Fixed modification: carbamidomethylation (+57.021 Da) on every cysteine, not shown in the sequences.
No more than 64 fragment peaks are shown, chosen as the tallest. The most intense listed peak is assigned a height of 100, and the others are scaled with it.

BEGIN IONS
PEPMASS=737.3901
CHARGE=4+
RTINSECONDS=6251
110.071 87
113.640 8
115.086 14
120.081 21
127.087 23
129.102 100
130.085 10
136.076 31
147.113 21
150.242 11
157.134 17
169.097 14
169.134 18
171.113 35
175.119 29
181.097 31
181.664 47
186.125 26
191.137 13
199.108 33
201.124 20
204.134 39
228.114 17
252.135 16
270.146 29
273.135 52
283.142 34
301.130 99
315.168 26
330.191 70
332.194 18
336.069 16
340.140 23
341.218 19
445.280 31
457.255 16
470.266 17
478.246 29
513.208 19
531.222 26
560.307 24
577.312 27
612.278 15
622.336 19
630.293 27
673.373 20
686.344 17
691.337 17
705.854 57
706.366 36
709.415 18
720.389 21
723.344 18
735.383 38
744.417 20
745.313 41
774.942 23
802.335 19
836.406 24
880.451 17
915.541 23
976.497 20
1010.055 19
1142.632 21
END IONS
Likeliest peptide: HYTEVDGKPTAVTPAHTNLGLAIDLQGK
Probability correct: 90%
Modified residues: none | Mass error: +2.2 ppm | Intensity explained: 44% | Backbone bonds with an ion: 11 of 27 | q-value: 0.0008 | Source protein: Multifunctional 2-oxoglutarate metabolism enzyme (kgd, P9WIS5) | Protein positions: 180-207
What each peak is: 129.102 -> y1-H2O; 301.130 -> b2; 110.071 -> Imm-H; 273.135 -> a2; 745.313 -> b6; 204.134 -> y2; 445.280 -> y4; 136.076 -> Imm-Y; 270.146 -> internal PTA; 630.293 -> b5; 186.125 -> y2-H2O; 531.222 -> b4; 315.168 -> y3-NH3; 560.307 -> y5; 147.113 -> y1; 744.417 -> y7; 513.208 -> b4-H2O; 802.335 -> b7; 332.194 -> y3; 691.337 -> b13-H2O^2; 252.135 -> internal PTA-H2O; 612.278 -> b5-H2O; 130.085 -> y1-NH3

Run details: Sample origin: Mycobacterium tuberculosis H37Rv. Digest: trypsin. For these measurements the instrument was Orbitrap Eclipse.